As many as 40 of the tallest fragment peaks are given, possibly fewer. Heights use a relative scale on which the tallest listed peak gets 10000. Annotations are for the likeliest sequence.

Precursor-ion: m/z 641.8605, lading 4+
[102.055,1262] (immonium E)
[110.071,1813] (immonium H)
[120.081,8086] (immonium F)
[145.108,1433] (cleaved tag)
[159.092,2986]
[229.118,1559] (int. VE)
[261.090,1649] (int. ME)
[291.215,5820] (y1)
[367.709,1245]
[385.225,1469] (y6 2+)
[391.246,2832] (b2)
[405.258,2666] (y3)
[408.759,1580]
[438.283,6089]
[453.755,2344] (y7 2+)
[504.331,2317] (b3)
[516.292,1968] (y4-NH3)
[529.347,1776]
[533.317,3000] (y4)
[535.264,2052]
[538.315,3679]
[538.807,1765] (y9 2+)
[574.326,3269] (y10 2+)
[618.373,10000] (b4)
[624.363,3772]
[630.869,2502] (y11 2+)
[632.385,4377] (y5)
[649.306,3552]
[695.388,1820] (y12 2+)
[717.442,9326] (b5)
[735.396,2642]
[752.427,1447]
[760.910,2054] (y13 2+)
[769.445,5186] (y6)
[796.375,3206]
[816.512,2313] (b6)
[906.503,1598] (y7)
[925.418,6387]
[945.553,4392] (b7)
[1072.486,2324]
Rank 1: [+144.1021]-VFINVVEVMELAGLHHVQGGK[+144.1021] (firm, 99%)
Chemical formula: C111[13C]6H190N30[15N]2O30S
Theoretical neutral mass: 2563.4188 Da
Explained intensity: 67%
Source protein: Phospholipase B1, membrane-associated (Plb1, Q3TTY0)
Precursor neutral mass: 2563.413 Da
Order taken from the database: V1-F2, G13-L14

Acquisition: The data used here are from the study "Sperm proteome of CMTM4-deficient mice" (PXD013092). Sampled organism(s): Mus musculus. Recorded for this sample: material: sperm; itraq mix: Cmtm4 knockout and wild type. The protease here was trypsin. Tandem mass spectra were obtained on Q Exactive.